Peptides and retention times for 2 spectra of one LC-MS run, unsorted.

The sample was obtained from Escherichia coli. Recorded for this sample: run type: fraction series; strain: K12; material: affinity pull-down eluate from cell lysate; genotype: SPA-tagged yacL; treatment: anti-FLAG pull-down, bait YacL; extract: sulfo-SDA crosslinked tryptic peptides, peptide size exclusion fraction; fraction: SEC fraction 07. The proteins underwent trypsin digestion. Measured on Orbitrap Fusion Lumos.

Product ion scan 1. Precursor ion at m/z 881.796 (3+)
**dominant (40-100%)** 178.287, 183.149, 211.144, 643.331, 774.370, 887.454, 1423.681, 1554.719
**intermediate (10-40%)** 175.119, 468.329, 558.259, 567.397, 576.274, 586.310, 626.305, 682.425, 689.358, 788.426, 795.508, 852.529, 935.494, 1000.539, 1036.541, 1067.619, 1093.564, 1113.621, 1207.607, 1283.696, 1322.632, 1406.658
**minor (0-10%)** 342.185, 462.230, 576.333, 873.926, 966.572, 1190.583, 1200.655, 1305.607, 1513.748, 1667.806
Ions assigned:
  175.119 y1
  468.329 b4
  567.397 b5
  586.310 y4
  626.305 y5-17
  643.331 y5
  682.425 b6
  774.370 y6
  795.508 b7
  852.529 b8
  887.454 y7
  966.572 b10
  1000.539 y8
  1067.619 b11
  1113.621 y9
  1200.655 y10
  1283.696 b13
Proposed peptide: RVLVVDIGGGTTDC[Carbamidomethyl]SLLLMGPQWR
Conf.: 99%
Elution time: 62.2 minutes

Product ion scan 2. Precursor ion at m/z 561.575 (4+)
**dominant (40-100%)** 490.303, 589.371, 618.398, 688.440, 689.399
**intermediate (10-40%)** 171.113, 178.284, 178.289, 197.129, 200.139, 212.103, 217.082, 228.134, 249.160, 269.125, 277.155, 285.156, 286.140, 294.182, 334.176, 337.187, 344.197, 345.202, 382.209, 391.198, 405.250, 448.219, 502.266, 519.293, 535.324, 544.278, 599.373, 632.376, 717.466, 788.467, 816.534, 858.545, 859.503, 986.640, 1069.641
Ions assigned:
  171.113 int. IG
  197.129 y3(2+)
  200.139 int. IN-28
  212.103 int. PN
  217.082 int. DT
  228.134 int. IN
  269.125 int. PNG
  277.155 y2-17
  285.156 int. NIG
  286.140 int. AVD
  294.182 y2
  344.197 int. PVF
  345.202 b6(2+)
  382.209 int. PNGL
  391.198 int. YIN
  405.250 b3
  490.303 y4
  502.266 b4-17
  519.293 b4
  535.324 y10(2+)
  589.371 y5
  632.376 b5
  688.440 y6
  689.399 b6
  788.467 b7
  858.545 y8
  859.503 b8
  1069.641 y10
Proposed peptide: KYINIGVAVDTPNGLVVPVFK
Conf.: 99%
Elution time: 56.1 minutes